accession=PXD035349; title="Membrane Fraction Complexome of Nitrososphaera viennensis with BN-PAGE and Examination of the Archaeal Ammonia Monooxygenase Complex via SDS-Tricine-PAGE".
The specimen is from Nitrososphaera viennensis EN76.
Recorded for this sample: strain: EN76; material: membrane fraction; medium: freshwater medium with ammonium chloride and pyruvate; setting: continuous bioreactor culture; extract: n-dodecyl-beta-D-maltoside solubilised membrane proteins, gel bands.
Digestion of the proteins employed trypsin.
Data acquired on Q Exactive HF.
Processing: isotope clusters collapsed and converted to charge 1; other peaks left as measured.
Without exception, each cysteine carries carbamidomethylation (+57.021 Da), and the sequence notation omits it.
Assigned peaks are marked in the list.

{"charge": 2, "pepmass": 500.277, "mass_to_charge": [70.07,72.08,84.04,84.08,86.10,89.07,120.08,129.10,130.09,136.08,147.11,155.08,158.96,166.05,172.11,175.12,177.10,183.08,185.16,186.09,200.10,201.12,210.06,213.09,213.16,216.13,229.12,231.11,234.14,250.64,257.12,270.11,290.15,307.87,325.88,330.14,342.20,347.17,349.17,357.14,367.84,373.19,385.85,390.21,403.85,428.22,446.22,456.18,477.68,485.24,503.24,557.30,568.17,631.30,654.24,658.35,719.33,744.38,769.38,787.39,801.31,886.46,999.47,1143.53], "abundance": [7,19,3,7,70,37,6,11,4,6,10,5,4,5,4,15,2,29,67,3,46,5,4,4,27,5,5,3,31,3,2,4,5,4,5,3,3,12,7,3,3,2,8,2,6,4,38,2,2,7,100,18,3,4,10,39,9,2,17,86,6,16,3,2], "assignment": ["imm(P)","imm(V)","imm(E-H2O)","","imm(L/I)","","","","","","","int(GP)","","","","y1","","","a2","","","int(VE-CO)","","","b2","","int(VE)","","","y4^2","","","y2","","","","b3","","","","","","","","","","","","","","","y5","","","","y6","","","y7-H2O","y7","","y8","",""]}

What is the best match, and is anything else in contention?
1. IVETGPIDR | 0.99

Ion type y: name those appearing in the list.
y1, y2, y4, y5, y6, y7 and y8.

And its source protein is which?
Peptide/opine/nickel ABC uptake transporter, ATP-binding protein (appF, A0A060HRQ3), residues 241 to 249.